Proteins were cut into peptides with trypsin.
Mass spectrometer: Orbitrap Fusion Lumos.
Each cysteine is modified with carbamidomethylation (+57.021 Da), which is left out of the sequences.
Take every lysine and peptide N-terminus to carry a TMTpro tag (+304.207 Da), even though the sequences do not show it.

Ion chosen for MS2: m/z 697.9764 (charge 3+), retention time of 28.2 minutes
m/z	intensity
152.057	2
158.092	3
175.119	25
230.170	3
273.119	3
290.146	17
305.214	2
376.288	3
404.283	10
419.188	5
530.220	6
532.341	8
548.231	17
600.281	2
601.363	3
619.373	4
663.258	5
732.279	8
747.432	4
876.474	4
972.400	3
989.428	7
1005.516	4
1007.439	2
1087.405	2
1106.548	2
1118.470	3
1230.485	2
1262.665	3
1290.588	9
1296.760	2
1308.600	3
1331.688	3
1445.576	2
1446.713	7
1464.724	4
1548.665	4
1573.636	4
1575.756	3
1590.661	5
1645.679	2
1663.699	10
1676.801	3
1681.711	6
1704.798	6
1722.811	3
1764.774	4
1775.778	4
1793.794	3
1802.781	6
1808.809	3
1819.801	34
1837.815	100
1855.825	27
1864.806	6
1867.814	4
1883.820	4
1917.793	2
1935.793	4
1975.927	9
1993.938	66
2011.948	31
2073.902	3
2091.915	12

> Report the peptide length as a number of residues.
14 amino acid residues.

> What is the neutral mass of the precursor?
2090.907 Da, i.e. (m/z − 1.00728) × 3.

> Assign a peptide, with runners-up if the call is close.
{"VQSQEETRS[Phospho]DEEDR": "very strong"}

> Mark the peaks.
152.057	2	?
158.092	3	y1-NH3
175.119	25	y1
230.170	3	?
273.119	3	y2-NH3
290.146	17	y2
305.214	2	cleaved tag
376.288	3	a1
404.283	10	b1
419.188	5	y3
530.220	6	y4-H2O
532.341	8	b2
548.231	17	y4
600.281	2	?
601.363	3	b3-H2O
619.373	4	b3
663.258	5	y5
732.279	8	y6-H3PO4
747.432	4	b4
876.474	4	b5
972.400	3	?
989.428	7	y8-H3PO4
1005.516	4	b6
1007.439	2	?
1087.405	2	y8
1106.548	2	?
1118.470	3	y9-H3PO4
1230.485	2	?
1262.665	3	b8
1290.588	9	?
1296.760	2	?
1308.600	3	?
1331.688	3	b9-H3PO4
1445.576	2	?
1446.713	7	b10-H3PO4
1464.724	4	?
1548.665	4	?
1573.636	4	?
1575.756	3	b11-H3PO4
1590.661	5	y13-H3PO4
1645.679	2	?
1663.699	10	?
1676.801	3	?
1681.711	6	?
1704.798	6	b12-H3PO4
1722.811	3	?
1764.774	4	?
1775.778	4	?
1793.794	3	?
1802.781	6	b12
1808.809	3	?
1819.801	34	?
1837.815	100	?
1855.825	27	?
1864.806	6	?
1867.814	4	?
1883.820	4	?
1917.793	2	b13
1935.793	4	?
1975.927	9	?
1993.938	66	?
2011.948	31	?
2073.902	3	?
2091.915	12	parent

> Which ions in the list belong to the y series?
y1, y2, y3, y4, y5 and y8.

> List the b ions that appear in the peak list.
b1, b2, b3, b4, b5, b6, b8, b12 and b13.

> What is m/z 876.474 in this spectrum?
m/z 876.474 corresponds to b5, i.e. the first 5 residues (VQSQE), charge 1+.

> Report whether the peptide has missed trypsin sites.
1 missed: after R8.